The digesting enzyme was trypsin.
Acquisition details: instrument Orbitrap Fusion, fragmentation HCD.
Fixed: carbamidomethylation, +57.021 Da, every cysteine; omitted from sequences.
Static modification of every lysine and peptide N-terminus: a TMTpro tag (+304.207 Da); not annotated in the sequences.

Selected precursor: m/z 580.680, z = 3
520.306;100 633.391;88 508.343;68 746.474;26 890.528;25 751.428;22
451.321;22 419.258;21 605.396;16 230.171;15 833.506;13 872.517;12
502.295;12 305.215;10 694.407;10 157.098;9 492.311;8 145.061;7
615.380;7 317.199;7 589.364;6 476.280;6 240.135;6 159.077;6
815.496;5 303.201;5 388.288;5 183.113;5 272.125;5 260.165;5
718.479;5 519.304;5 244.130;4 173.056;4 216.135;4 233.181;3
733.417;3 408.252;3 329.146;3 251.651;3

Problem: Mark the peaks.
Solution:
m/z 451.321: y1
m/z 508.343: y2
m/z 694.407: y4
m/z 751.428: y5
m/z 419.258: b1
m/z 520.306: b2
m/z 633.391: b3
m/z 746.474: b4
m/z 833.506: b5
m/z 890.528: b6
m/z 733.417: y5-H2O
m/z 502.295: b2-H2O
m/z 615.380: b3-H2O
m/z 815.496: b5-H2O
m/z 872.517: b6-H2O
m/z 492.311: a2
m/z 605.396: a3
m/z 718.479: a4
m/z 145.061: internal-SG
m/z 157.098: internal-GV
m/z 173.056: internal-GD
m/z 244.130: internal-SGV
m/z 272.125: internal-VGD
m/z 329.146: internal-GVGD
m/z 305.215: whole tag

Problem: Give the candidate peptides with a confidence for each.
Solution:
1. NTLLSGVGDAGK - very strong

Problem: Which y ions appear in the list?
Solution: y1, y2, y4 and y5.

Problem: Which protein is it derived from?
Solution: MAP7 domain-containing protein 2 (Map7d2, D4A4L4), residues 258 to 269.

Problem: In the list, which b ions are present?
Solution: b1, b2, b3, b4, b5 and b6.